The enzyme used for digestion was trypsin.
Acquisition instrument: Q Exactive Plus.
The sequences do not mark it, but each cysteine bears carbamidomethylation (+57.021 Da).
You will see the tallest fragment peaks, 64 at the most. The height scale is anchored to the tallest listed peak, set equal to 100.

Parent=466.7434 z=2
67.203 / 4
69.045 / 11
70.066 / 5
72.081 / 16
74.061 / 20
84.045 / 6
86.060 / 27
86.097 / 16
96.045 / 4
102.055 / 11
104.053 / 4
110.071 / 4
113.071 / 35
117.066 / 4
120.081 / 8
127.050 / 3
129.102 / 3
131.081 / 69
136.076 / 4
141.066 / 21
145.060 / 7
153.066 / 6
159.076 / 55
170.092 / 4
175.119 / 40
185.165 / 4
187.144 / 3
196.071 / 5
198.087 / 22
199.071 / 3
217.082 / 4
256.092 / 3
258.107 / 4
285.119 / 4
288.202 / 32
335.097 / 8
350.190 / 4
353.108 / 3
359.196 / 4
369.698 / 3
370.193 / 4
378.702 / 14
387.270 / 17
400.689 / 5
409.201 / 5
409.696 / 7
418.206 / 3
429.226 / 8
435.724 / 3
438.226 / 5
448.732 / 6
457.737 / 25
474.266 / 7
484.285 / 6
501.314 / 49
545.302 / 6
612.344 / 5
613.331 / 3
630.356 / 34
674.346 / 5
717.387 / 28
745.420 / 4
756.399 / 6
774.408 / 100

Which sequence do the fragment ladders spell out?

The precursor at m/z 466.7434, charge 2+, has a neutral mass of 931.472 Da.

y series, read from the C-terminus, beginning at water plus a proton (19.018):
y1 175.119: +156.101 = R
y2 288.202: +113.083 = L/I
y3 387.270: +99.068 = V
y4 501.314: +114.044 = N
y5 630.356: +129.042 = E
y6 717.387: +87.031 = S
y7 774.408: +57.021 = G
Intact peptide (MH+) less the final y ion: 158.07 = a gap that may be A + S, or G + T (this step gives no order)

These singly charged ions give only part of the sequence: <gap 158.07>GSENVLR. Any L could be I.

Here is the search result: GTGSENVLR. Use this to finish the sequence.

- GT: calculated 158.069, observed 158.07
Calculated mass 931.472 Da; observed 931.472 Da.

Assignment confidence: 0.99
Labelled peaks:
72.081 → immonium V
74.061 → immonium T
84.045 → immonium E-H2O
86.097 → immonium L/I
102.055 → immonium E
117.066 → int. GS-CO
127.050 → int. GS-H2O
131.081 → a2
141.066 → b2-H2O
145.060 → int. GS
159.076 → b2
175.119 → y1
198.087 → b3-H2O
199.071 → int. SE-H2O
217.082 → int. SE
285.119 → b4-H2O
288.202 → y2
350.190 → y6-H2O^2
359.196 → y6^2
378.702 → y7-H2O^2
387.270 → y3
429.226 → y8-H2O^2
457.737 → parent-H2O^2
484.285 → y4-NH3
501.314 → y4
612.344 → y5-H2O
613.331 → y5-NH3
630.356 → y5
717.387 → y6
756.399 → y7-H2O
774.408 → y7